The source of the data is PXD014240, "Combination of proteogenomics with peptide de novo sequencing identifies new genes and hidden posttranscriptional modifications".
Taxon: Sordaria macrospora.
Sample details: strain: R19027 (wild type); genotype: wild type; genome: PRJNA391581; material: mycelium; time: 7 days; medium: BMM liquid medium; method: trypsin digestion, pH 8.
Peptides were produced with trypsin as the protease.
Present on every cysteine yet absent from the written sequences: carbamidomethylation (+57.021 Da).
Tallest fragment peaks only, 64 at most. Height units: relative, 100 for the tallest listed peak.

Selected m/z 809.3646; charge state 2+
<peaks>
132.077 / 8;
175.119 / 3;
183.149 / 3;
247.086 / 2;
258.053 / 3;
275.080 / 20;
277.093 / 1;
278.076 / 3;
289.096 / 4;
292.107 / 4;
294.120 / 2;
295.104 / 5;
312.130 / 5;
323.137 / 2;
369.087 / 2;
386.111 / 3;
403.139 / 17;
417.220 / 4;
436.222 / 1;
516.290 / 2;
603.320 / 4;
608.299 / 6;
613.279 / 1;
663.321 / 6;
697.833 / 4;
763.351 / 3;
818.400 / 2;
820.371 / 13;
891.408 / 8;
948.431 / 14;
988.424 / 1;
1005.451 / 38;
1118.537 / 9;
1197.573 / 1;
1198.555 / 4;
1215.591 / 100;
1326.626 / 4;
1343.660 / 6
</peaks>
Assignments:
y12	1215.591
y10	1005.451
b2	275.080
b3	403.139
y9	948.431
y7	820.371
y11	1118.537
y8	891.408
y13-H2O²⁺	663.321
y12²⁺	608.299
y3	417.220
y13-NH3	1326.626
int(CQ)	289.096
y5	603.320
y12-NH3	1198.555
y6	763.351
y1	175.119
b2-NH3	258.053
b3-NH3	386.111
a2	247.086
y4	516.290
y12-H2O	1197.573
b5	613.279
y10-NH3	988.424
First choice: NCQPLGGAGCSVNQR (0.99)
Molecular formula: C62H104N24O23S2; Error: -0.1 ppm; Backbone bonds with an ion: 12 of 14; Neutral mass: 1616.715 Da